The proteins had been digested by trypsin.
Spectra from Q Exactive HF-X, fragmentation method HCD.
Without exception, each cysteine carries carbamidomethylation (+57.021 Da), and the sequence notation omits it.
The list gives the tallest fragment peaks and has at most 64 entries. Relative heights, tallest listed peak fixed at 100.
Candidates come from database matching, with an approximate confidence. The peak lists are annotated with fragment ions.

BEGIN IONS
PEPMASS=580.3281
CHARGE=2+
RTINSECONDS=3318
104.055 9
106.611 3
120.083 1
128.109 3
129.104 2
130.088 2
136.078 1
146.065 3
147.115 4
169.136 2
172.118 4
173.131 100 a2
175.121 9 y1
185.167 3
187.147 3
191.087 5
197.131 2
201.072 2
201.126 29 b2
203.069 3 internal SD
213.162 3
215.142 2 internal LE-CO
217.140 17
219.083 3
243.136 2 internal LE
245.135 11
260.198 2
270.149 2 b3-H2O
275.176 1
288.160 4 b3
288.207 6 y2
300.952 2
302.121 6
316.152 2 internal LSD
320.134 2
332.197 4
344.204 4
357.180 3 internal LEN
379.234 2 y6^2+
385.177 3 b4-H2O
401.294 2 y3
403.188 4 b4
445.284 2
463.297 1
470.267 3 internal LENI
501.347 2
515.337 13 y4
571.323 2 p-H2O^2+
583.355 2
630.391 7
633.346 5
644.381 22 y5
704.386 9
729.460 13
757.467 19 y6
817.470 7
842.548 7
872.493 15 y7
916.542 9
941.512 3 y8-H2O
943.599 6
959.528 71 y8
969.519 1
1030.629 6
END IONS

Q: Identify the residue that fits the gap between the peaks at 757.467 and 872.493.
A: Subtraction gives 115.026, which matches the residue mass of aspartate (D) (115.027).

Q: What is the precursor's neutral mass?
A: 1158.642 Da, obtained as 2 × (m/z − 1.00728).

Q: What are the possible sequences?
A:
1. SLSDLENIIR [99%]

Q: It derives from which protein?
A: HD domain-containing protein (CKN69_00415, A0A2R7ZY34, Carnobacterium divergens), residues 9 to 18; number of other genes with the same peptide: 1.

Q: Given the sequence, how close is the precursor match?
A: The mass error is +14.8 ppm, as the calculated m/z is 580.3195.

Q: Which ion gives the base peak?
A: m/z 173.131 is a2: the first 2 residues (SL), charge 1+, minus CO.